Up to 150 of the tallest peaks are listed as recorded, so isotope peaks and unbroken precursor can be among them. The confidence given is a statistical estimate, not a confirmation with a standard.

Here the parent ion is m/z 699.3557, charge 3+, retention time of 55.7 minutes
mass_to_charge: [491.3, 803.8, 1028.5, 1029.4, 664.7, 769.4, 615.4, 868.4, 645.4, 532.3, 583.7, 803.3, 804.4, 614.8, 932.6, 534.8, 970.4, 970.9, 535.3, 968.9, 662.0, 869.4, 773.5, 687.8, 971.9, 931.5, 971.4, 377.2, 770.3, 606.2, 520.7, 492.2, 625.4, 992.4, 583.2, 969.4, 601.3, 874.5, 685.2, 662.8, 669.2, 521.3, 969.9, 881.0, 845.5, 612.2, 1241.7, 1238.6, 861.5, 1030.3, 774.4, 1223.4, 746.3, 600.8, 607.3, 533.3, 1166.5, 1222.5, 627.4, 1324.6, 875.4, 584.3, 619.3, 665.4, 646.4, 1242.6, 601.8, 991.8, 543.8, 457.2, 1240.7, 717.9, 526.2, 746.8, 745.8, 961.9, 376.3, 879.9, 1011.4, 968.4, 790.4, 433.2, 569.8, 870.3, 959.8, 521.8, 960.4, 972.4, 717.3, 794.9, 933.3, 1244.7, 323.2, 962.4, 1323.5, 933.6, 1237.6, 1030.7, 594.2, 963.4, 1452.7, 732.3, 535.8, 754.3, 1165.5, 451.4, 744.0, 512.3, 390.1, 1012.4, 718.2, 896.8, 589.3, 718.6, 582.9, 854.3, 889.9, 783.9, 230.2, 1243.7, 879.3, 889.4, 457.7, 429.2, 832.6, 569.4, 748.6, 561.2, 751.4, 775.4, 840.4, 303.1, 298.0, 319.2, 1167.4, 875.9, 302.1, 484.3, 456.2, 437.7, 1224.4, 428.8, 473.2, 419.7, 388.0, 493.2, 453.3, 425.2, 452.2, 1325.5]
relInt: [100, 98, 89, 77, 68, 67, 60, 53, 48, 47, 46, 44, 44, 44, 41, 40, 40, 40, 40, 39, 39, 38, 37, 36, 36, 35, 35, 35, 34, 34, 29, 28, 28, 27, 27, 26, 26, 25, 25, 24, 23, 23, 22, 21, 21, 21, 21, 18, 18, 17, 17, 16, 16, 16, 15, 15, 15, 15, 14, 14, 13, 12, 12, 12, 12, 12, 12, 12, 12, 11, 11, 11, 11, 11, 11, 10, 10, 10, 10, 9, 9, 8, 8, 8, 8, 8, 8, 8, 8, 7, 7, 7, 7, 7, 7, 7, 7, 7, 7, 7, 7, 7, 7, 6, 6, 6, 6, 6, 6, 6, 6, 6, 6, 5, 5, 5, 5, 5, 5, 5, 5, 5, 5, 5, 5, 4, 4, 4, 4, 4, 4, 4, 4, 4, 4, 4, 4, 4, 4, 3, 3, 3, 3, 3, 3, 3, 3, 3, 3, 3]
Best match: [+304.2071]-AGVLQTGHC[+57.0215]VYDTASGR
How sure: very strong
Modifications: a TMTpro tag on the N-terminus and carbamidomethylation on C9
Elemental formula: C82[13C]7H143N25[15N]2O29S
Source protein: Nucleoside triphosphate pyrophosphatase (KY5_5059c, A0A291QEY5)
Position in protein: 105-121
Organism: Streptomyces formicae
Neutral mass: 2095.045 Da
Residues whose order the peaks leave open: T13-A14, S15-R17
Assigned peaks: 319.2 y3, 376.3 b1, 433.2 b2, 473.2 y5-18, 491.3 y5, 492.2 y5 iso1, 532.3 b3, 533.3 b3 iso1, 534.8 b8^2, 583.7 y10^2, 606.2 y6, 607.3 y6 iso1, 612.2 y11^2, 614.8 b9^2, 627.4 b4-18, 645.4 b4, 646.4 b4 iso1, 662.8 y12^2, 664.7 b10^2, 745.8 b11^2, 751.4 y7-18, 769.4 y7, 770.3 y7 iso1, 773.5 b5, 774.4 b5 iso1, 803.8 b12^2, 832.6 y15^2, 868.4 y8, 869.4 y8 iso1, 874.5 b6, 875.4 b6 iso1, 931.5 b7, 1011.4 y9-17, 1012.4 y9-17 iso1, 1028.5 y9, 1165.5 y10, 1222.5 y11, 1323.5 y12

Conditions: The origin of the sample is Streptomyces formicae. Sample conditions: material: whole-cell biomass; medium: SFM agar; time: 5 days growth. The peptides result from digestion with trypsin. Peptides were fragmented with CID and the spectra were recorded on Orbitrap Eclipse. MS2 resolution: low (0.5 m/z tolerance).